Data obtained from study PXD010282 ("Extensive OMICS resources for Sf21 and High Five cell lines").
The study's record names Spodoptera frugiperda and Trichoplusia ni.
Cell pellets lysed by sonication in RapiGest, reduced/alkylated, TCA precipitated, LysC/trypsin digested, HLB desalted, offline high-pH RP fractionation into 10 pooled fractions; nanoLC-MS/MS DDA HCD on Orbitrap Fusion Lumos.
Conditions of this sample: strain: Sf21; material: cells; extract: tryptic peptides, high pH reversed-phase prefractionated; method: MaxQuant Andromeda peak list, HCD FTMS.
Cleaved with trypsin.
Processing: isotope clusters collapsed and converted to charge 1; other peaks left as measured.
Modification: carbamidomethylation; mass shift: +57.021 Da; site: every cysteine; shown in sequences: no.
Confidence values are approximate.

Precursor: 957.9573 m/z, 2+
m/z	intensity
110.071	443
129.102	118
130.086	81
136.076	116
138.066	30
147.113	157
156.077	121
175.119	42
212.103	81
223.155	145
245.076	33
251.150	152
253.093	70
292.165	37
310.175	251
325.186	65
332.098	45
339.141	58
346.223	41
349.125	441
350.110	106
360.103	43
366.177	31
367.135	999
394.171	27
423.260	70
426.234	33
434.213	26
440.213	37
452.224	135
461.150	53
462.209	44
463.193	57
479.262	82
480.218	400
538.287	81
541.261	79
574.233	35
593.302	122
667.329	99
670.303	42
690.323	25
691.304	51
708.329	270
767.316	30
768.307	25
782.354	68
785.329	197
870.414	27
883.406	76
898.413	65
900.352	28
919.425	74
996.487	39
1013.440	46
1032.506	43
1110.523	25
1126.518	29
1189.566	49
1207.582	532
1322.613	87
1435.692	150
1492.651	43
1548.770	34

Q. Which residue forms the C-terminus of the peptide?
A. Lysine, symbol K.

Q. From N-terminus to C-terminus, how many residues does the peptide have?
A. A total of 16 residues.

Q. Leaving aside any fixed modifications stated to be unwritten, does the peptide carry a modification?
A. None to report.

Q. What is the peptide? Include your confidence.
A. NDHILDPNLTDEDIYK
Confidence in the match: 0.99

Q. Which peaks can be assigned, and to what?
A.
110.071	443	H immonium
129.102	118	y1-H2O
130.086	81	y1-NH3
136.076	116	Y immonium
138.066	30	?
147.113	157	y1
156.077	121	?
175.119	42	?
212.103	81	int PN
223.155	145	int HI-CO
245.076	33	int DE
251.150	152	int HI
253.093	70	int DH
292.165	37	y2-H2O
310.175	251	y2
325.186	65	int PNL
332.098	45	?
339.141	58	a3
346.223	41	?
349.125	441	b3-H2O
350.110	106	b3-NH3
360.103	43	int DED
366.177	31	int DHI
367.135	999	b3
394.171	27	?
423.260	70	y3
426.234	33	int PNLT
434.213	26	?
440.213	37	int LDPN
452.224	135	a4
461.150	53	int TDED
462.209	44	b4-H2O
463.193	57	b4-NH3
479.262	82	int DHIL
480.218	400	b4
538.287	81	y4
541.261	79	int PNLTD
574.233	35	?
593.302	122	b5
667.329	99	y5
670.303	42	int PNLTDE
690.323	25	b6-H2O
691.304	51	b6-NH3
708.329	270	b6
767.316	30	?
768.307	25	?
782.354	68	y6
785.329	197	?
870.414	27	?
883.406	76	y7
898.413	65	?
900.352	28	?
919.425	74	b8
996.487	39	y8
1013.440	46	?
1032.506	43	b9
1110.523	25	y9
1126.518	29	?
1189.566	49	y10-H2O
1207.582	532	y10
1322.613	87	y11
1435.692	150	y12
1492.651	43	b13
1548.770	34	y13

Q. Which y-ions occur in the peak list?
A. y1, y2, y3, y4, y5, y6, y7, y8, y9, y10, y11, y12 and y13.

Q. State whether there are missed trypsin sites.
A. No site was missed.